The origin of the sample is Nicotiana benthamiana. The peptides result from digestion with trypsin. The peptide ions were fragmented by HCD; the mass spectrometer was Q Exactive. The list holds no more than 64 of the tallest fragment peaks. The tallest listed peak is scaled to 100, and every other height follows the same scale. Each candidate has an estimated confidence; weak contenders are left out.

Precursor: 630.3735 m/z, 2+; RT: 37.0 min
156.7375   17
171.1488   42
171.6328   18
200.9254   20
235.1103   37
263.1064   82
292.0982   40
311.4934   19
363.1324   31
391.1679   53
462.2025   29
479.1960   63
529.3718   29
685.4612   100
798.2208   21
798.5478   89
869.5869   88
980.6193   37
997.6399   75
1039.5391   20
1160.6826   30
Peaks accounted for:
- 235.1103: a2
- 263.1064: b2
- 292.0982: int(M[+31.9898]Q)
- 363.1324: int(M[+31.9898]QA)
- 391.1679: b3
- 462.2025: b4
- 529.3718: y5
- 685.4612: y7
- 798.5478: y8
- 869.5869: y9
- 980.6193: y10-NH3
- 997.6399: y10
- 1160.6826: y11
Putative peptide: VM[+31.9898]QALGVLLGVK - 90%
PTMs: dioxidation on M2
Error: +0.4 ppm
Explained intensity: 77%
Bond coverage: 6 of 11
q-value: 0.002
Order not shown by the fragments: G6-V7, L8-K12